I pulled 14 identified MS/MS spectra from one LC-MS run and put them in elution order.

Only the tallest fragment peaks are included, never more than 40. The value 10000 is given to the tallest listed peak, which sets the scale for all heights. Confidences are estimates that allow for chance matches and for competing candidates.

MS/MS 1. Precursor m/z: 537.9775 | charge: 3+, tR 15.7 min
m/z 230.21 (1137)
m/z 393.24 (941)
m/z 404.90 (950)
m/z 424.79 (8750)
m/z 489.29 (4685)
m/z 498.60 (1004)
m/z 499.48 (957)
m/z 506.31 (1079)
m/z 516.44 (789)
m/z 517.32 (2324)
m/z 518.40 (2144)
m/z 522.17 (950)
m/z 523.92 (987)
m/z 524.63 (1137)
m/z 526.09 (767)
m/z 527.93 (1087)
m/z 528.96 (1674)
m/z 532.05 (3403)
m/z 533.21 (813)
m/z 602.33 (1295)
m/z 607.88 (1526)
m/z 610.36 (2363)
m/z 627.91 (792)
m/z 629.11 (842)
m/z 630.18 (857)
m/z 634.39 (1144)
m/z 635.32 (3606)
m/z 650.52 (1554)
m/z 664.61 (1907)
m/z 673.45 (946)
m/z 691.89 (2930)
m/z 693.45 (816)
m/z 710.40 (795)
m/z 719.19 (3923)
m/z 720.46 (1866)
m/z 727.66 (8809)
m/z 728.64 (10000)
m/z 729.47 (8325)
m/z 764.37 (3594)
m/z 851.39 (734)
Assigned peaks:
424.79: y6^2+
489.29: y7^2+ +E
610.36: y9^2+ +IE
393.24: b1 +(tmt)-Y
506.31: b2 +I
635.32: b3 +E
764.37: b4 +E
851.39: b5 +S
719.19: b9^2+
602.33: y3-NH3
673.45: y4-NH3
710.40: b9-H2O^2+
Best candidate: (tmt)-YIEESAASK(tmt)R
P(correct): 0.99
Alternative assignments: -
Formula: C65[13C]8H120N16[15N]2O22
Bond coverage: 6 of 9
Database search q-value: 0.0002

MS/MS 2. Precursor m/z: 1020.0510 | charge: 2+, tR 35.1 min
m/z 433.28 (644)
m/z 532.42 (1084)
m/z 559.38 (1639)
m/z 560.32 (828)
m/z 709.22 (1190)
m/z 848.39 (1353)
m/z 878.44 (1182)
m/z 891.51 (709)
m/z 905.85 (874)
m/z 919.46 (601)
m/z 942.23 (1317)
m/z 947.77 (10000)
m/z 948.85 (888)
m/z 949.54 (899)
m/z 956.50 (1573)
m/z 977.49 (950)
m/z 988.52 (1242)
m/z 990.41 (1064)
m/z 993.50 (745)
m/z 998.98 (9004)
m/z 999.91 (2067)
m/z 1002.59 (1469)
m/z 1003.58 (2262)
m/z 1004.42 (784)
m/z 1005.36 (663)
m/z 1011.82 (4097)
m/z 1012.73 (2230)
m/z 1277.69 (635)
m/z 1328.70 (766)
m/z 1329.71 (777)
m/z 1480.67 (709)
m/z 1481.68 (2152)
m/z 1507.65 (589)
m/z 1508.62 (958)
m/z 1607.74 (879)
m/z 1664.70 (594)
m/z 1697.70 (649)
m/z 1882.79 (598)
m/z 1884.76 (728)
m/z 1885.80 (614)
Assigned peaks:
433.28: y2 +GK(tmt)
532.42: y3 +V
1480.67: y11
559.38: b3 +(tmt)-LTD
1002.59: b7
1277.69: b9 +FQ
1507.65: b11 +TE
Best candidate: (tmt)-LTDNSNQFQTEVGK(tmt)
P(correct): 0.90
Alternative assignments: -
Formula: C82[13C]8H145N21[15N]2O30
Bond coverage: 5 of 13
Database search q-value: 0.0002

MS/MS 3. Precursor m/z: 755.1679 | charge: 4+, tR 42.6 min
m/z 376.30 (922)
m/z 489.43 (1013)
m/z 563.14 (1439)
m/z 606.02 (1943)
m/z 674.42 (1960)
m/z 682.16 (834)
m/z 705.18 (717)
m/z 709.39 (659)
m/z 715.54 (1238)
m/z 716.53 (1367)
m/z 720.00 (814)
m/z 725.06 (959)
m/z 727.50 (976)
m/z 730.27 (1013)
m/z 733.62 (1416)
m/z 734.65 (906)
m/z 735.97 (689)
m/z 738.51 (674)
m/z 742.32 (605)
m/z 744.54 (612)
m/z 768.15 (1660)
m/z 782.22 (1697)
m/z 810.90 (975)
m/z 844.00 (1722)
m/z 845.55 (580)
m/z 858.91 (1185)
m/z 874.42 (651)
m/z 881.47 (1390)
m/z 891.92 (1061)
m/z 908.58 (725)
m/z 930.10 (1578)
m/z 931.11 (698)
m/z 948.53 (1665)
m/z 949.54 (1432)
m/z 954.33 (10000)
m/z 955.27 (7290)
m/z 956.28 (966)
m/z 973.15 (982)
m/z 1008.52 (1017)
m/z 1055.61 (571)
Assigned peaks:
376.30: y1 +K(tmt)
489.43: y2 +I
716.53: y4 +QV
845.55: y5 +E
744.54: y8^2+ +K(tmt)RE
563.14: y10^3+ +QA
908.58: y11^2+ +E
973.15: y12^2+ +E
1008.52: y13^2+ +A
715.54: y14^3+ +Q
782.22: y16^3+ +AE
858.91: y18^3+ +TE
674.42: b4
874.42: b6 +AE
730.27: b11^2+
810.90: b17^3+
727.50: b5-H2O
1055.61: b8-H2O
844.00: y10^2+ or b18^3+
Best candidate: (tmt)-DVTEAEQAEEQAK(tmt)REEQVIK(tmt)
P(correct): 0.99
Alternative assignments: -
Formula: C120[13C]12H220N31[15N]3O45
Bond coverage: 14 of 19
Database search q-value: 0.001

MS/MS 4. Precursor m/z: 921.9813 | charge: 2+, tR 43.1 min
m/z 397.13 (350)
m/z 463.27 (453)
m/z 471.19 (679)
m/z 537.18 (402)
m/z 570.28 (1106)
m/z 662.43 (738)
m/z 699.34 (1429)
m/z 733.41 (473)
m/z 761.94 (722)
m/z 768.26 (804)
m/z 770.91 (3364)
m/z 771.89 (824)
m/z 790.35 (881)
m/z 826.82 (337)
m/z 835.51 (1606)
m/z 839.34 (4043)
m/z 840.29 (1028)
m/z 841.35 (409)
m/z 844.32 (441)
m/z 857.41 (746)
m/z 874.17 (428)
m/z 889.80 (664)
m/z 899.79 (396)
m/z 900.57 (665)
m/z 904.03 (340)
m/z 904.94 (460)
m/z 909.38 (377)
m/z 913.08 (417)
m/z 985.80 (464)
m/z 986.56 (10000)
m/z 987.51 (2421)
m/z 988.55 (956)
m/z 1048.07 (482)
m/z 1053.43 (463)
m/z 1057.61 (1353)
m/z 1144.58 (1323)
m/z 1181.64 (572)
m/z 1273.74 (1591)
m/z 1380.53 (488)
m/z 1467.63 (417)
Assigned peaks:
463.27: y2 +SK(tmt)
662.43: y4 +QA
733.41: y5 +A
790.35: y6 +G
986.56: y8 +PV
1057.61: y9 +A
1144.58: y10 +S
1273.74: y11 +E
770.91: y14^2+ +PAV
835.51: y15^2+ +E
471.19: b4
570.28: b5 +V
699.34: b6 +E
857.41: b8 +SA
1053.43: b10 +PV
1181.64: b12 +GA
1380.53: b14 +QA
1467.63: b15 +S
761.94: y14-H2O^2+
768.26: b7-H2O
839.34: b8-H2O
913.08: precursor-H2O^2+
840.29: b8-H2O isotope
987.51: y8 isotope
Best candidate: (ac)-MEPAVESAPVGAQASK(tmt)
P(correct): 0.99
Alternative assignments: -
Formula: C76[13C]4H132N19[15N]O27S
Bond coverage: 12 of 15
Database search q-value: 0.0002

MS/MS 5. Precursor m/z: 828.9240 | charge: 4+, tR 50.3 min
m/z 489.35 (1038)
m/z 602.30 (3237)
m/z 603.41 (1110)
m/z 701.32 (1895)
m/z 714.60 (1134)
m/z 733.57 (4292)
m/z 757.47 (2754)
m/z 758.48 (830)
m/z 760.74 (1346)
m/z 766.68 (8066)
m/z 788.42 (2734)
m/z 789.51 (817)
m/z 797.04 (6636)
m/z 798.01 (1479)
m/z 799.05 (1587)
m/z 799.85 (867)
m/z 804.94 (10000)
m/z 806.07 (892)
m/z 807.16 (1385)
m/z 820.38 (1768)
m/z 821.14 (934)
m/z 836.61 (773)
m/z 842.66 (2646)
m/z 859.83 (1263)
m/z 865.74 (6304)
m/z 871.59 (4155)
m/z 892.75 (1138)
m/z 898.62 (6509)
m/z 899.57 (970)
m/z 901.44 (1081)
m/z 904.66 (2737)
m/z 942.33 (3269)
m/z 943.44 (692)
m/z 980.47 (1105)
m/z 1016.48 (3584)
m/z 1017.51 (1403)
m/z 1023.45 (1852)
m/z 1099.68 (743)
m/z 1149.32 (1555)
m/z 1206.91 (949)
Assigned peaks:
489.35: y4
602.30: y5 +L
701.32: y6 +V
788.42: y7 +S
901.44: y8 +L
1016.48: y9 +D
714.60: b14^3+
1099.68: b15^2+ +G
733.57: b15^3+
1149.32: b16^2+ +V
766.68: b16^3+
1206.91: b17^2+ +D
804.94: b17^3+
842.66: b18^3+ +L
871.59: b19^3+ +S
904.66: b20^3+ +V
942.33: b21^3+ +L
1023.45: b23^3+ +NE
836.61: b18-H2O^3+
603.41: y5 isotope
789.51: y7 isotope
1017.51: y9 isotope
Best candidate: (tmt)-QWC(nem)K(tmt)PHYQNSGGGNGVDLSVLNEAR
P(correct): 0.90
Alternative assignments: -
Formula: C138[13C]8H224N40[15N]2O44S
Bond coverage: 9 of 24
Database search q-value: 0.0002

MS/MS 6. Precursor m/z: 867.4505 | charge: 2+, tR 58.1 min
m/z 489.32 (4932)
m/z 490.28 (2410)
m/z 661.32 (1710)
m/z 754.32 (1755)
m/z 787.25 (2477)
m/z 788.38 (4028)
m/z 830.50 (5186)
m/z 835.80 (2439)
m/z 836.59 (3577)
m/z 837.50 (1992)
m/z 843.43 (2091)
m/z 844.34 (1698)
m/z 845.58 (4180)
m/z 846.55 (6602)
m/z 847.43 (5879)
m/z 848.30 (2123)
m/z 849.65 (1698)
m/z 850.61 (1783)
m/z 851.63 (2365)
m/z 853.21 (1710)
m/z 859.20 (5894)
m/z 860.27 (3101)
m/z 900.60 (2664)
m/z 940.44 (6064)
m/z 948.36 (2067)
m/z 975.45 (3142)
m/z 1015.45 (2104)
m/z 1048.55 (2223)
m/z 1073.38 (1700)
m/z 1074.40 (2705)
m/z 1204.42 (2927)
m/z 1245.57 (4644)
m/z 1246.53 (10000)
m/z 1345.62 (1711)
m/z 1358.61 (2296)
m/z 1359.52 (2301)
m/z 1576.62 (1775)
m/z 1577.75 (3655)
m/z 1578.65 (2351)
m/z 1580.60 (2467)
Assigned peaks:
489.32: y4
661.32: y6 +GD
846.55: b4
1073.38: b6 +QV
1245.57: b8 +GD
Best candidate: (tmt)-FC(nem)IQQVGDVTNR
P(correct): 0.90
Alternative assignments: -
Formula: C72[13C]4H121N20[15N]O23S
Bond coverage: 3 of 11
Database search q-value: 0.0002

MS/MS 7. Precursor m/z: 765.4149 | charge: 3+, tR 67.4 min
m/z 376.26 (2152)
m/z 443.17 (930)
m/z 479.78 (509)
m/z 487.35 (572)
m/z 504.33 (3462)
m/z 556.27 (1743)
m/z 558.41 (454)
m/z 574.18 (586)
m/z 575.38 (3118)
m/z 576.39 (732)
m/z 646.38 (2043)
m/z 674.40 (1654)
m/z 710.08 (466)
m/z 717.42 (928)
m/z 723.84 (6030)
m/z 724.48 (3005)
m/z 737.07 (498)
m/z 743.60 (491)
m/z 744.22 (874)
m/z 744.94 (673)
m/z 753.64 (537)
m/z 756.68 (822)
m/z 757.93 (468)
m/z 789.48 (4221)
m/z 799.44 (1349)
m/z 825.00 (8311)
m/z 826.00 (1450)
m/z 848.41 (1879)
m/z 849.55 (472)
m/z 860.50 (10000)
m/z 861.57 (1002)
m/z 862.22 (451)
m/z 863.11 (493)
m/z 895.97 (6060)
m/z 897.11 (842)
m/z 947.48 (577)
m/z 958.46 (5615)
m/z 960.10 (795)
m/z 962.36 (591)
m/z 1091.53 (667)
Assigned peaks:
376.26: y1 +K(tmt)
504.33: y2 +Q
575.38: y3 +A
646.38: y4 +A
717.42: y5 +A
848.41: y6 +M
947.48: y7 +V
799.44: b5
962.36: b6 +Y
1091.53: b7 +E
674.40: b9^2+ +QQ
723.84: b10^2+ +V
789.48: b11^2+ +M
825.00: b12^2+ +A
860.50: b13^2+ +A
895.97: b14^2+ +A
487.35: y2-NH3
558.41: y3-NH3
576.39: y3 isotope
849.55: y6 isotope
Best candidate: (tmt)-QNLDVYEQQVMAAAQK(tmt)
P(correct): 0.99
Alternative assignments: -
Formula: C94[13C]8H166N24[15N]2O31S
Bond coverage: 10 of 15
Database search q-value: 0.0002

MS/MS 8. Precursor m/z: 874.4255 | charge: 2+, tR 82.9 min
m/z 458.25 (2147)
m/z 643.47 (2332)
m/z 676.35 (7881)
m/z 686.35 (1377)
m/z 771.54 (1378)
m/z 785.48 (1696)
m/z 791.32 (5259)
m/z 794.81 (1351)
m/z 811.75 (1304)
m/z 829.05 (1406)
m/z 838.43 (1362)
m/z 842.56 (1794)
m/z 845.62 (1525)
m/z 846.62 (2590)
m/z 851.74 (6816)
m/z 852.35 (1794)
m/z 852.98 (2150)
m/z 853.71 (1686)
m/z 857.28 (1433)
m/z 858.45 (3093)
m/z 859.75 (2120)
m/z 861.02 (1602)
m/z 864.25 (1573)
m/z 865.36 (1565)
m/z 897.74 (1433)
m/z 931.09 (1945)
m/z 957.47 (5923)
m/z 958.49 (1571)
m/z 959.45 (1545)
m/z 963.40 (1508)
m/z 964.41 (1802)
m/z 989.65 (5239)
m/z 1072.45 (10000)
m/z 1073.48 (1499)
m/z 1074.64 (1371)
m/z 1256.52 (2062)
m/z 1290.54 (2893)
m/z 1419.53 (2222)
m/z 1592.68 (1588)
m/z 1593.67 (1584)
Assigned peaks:
676.35: y5
791.32: y6 +D
963.40: y8 +GD
1290.54: y10 +C(nem)V
1419.53: y11 +E
458.25: b2 +(tmt)-VE
686.35: b3 +C(nem)
785.48: b4 +V
842.56: b5 +G
957.47: b6 +D
1072.45: b7 +D
1256.52: b9 +IA
958.49: b6 isotope
1073.48: b7 isotope
Best candidate: (tmt)-VEC(nem)VGDDIAWMR
P(correct): 0.99
Alternative assignments: -
Formula: C73[13C]4H119N18[15N]O23S2
Bond coverage: 8 of 11
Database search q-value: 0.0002

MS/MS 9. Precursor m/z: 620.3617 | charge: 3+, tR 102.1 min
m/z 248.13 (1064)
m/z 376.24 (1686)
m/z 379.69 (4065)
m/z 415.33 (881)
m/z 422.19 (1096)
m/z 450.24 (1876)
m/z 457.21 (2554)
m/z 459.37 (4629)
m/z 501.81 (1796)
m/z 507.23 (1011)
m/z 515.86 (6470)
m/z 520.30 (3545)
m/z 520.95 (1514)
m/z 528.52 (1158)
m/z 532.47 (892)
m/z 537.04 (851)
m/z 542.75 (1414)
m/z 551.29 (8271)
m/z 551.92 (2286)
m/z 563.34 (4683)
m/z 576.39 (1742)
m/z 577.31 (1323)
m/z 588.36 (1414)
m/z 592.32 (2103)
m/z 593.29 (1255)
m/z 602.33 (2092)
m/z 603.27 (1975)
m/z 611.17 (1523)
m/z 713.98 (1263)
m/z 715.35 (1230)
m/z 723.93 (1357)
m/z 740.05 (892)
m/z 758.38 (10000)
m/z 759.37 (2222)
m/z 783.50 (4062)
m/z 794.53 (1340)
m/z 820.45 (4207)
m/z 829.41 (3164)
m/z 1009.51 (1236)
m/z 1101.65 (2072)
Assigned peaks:
532.47: y4
758.38: y6 +PE
379.69: y6^2+
829.41: y7 +A
415.33: y7^2+
520.30: y9^2+ +PL
820.45: b5
459.37: b6^2+ +P
515.86: b7^2+ +L
1101.65: b8 +A
551.29: b8^2+
794.53: b12^2+
759.37: y6 isotope
Best candidate: (tmt)-TYVLNPLAPEFIPR
P(correct): 0.90
Alternative assignments: -
Formula: C86[13C]4H140N19[15N]O22
Bond coverage: 6 of 13
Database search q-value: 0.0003

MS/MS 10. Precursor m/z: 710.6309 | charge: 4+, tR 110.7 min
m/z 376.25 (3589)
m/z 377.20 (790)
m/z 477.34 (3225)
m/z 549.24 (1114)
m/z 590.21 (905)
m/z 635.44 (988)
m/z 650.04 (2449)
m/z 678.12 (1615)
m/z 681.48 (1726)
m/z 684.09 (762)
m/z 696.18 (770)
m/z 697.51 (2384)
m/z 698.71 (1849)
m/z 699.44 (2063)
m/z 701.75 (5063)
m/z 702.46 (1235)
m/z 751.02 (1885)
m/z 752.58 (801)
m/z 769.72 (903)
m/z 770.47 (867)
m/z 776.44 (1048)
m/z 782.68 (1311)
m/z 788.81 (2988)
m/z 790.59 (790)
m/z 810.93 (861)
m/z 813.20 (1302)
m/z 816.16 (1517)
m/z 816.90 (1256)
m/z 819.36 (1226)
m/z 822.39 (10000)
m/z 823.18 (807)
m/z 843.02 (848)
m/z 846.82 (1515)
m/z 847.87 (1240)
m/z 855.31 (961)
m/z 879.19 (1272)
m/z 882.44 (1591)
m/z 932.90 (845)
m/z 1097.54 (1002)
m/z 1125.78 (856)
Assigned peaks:
376.25: y1 +K(tmt)
477.34: y2 +T
590.21: y3 +L
790.59: y5 +AE
776.44: y17^3+
681.48: b11^2+
819.36: b13^2+ +FE
855.31: b14^2+ +A
1125.78: b19^2+
702.46: y4-NH3
377.20: y1 isotope
Best candidate: (ac)-AANSQGNFDGK(tmt)FEALDLAELTK(tmt)
P(correct): 0.90
Alternative assignments: -
Formula: C120[13C]8H201N29[15N]2O41
Bond coverage: 8 of 21
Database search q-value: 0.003

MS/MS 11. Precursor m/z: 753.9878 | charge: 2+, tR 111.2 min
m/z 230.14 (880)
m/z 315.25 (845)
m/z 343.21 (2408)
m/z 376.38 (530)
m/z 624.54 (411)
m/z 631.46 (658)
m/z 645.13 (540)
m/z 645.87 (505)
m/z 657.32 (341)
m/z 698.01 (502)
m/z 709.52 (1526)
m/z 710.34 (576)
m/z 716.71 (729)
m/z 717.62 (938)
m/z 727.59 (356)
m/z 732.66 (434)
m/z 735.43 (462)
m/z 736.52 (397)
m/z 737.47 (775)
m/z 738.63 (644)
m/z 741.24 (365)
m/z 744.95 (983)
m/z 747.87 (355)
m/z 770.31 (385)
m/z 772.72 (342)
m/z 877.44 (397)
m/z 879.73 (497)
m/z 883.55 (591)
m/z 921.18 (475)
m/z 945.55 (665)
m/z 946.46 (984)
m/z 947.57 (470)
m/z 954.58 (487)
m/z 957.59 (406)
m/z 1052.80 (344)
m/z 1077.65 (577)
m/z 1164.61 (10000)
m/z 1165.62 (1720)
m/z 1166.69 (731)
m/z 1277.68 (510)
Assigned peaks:
657.32: y6
770.31: y7 +L
883.55: y8 +I
954.58: y9 +A
1164.61: y11 +PI
343.21: b1 +(tmt)-L
624.54: b4 +PIA
737.47: b5 +I
1077.65: b8 +LNI
946.46: b7-H2O
315.25: a1
709.52: a5
744.95: precursor-H2O^2+
1165.62: y11 isotope
Best candidate: (tmt)-LPIAILNIGPTR
P(correct): 0.99
Alternative assignments: -
Formula: C67[13C]4H124N17[15N]O17
Bond coverage: 6 of 11
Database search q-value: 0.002

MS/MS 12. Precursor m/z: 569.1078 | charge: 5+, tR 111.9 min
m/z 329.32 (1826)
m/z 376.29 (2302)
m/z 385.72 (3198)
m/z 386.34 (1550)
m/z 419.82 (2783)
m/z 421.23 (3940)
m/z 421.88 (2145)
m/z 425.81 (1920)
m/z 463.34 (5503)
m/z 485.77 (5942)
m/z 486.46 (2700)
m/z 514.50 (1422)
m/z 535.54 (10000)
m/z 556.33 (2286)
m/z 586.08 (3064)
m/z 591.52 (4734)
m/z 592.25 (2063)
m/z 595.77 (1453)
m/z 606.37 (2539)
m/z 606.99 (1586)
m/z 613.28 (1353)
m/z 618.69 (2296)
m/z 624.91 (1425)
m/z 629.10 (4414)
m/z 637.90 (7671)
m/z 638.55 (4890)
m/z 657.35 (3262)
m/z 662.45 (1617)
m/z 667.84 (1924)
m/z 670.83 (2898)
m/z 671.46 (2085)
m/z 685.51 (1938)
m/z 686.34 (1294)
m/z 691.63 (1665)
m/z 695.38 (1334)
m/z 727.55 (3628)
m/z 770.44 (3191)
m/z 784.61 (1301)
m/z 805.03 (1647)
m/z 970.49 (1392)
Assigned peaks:
376.29: y1 +K(tmt)
463.34: y2 +S
591.52: y3 +Q
637.90: y10^2+
329.32: b1 +(tmt)-V
657.35: b4 +QEA
770.44: b5 +I
970.49: b7 +AE
670.83: b11^2+
727.55: b12^2+ +L
784.61: b13^2+ +N
Best candidate: (tmt)-VQEAIAEVAAELNPDGSAQQQSK(tmt)
P(correct): 0.90
Alternative assignments: -
Formula: C115[13C]8H203N31[15N]2O43
Bond coverage: 10 of 22
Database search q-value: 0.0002

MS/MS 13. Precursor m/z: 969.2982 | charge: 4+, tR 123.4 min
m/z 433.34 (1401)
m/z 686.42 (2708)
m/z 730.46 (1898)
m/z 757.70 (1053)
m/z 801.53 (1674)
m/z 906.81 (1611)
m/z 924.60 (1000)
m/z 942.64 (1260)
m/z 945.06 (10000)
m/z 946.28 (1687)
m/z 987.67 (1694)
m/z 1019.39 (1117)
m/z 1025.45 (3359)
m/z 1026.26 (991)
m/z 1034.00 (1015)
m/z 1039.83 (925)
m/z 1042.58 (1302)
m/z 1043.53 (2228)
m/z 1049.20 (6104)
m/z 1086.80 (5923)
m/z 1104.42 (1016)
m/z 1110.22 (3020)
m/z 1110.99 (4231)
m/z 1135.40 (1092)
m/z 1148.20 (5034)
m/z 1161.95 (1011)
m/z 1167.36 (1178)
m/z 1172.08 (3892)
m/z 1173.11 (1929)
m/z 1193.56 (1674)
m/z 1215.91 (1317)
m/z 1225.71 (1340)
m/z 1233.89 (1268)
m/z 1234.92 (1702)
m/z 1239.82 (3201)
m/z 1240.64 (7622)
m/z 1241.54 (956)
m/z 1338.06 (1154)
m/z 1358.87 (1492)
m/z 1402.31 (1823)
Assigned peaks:
433.34: y2 +GK(tmt)
730.46: y5 +LAI
801.53: y6 +A
1042.58: y8 +QL
686.42: y15^3+
1086.80: y16^2+ +D
1135.40: y17^2+ +P
1234.92: y20^2+ +AAG
906.81: b22^3+
945.06: b23^3+ +D
1025.45: b25^3+ +QL
1049.20: b26^3+ +A
1148.20: b29^3+ +LAI
1225.71: y20-H2O^2+
987.67: b17^2+ or b24^3+
1110.22: y28^3+ or b28^3+
1172.08: b21-H2O^2+ or b21-NH3^2+
Best candidate: (tmt)-GFLNSSELSELAAGPDREGSLK(tmt)DQLALAIGK(tmt)
P(correct): 0.90
Alternative assignments: -
Formula: C162[13C]12H288N41[15N]3O54
Bond coverage: 9 of 30
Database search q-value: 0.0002

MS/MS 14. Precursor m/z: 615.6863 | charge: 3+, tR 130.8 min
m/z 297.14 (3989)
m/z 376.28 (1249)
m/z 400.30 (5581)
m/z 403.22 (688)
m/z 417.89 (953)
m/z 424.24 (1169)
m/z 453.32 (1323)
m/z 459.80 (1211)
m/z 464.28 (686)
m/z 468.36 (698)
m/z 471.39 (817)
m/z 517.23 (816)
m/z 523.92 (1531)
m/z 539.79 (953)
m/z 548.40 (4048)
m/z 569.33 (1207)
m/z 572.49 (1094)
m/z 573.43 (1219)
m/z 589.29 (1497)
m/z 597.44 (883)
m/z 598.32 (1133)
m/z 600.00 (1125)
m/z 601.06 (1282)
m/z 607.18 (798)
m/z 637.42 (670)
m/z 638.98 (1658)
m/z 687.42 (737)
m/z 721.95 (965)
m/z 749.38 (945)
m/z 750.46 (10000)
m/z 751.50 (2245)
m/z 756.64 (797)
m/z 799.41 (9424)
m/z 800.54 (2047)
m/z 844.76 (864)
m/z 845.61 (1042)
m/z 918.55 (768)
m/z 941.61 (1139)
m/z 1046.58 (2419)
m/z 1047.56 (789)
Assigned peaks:
403.22: y3 +NNR
589.29: y4 +W
799.41: y6 +PL
400.30: y6^2+
464.28: y7^2+ +Q
548.40: y9^2+ +PA
637.42: b3 +(tmt)-LFF
750.46: b4 +L
918.55: b6 +PA
459.80: b6^2+
1046.58: b7 +Q
523.92: b7^2+
572.49: b8^2+ +P
721.95: b10^2+ +LW
751.50: b4 isotope
800.54: y6 isotope
1047.56: b7 isotope
Best candidate: (tmt)-LFFLPAQPLWNNR
P(correct): 0.99
Alternative assignments: -
Formula: C87[13C]4H134N21[15N]O19
Bond coverage: 7 of 12
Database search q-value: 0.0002

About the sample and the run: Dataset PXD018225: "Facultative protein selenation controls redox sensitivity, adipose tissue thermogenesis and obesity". The biological source of the sample is Mus musculus. Digestion was done with trypsin. Spectra from LTQ Orbitrap Velos, fragmentation method CID. Fragment masses are of low resolution, good to about 0.5 m/z.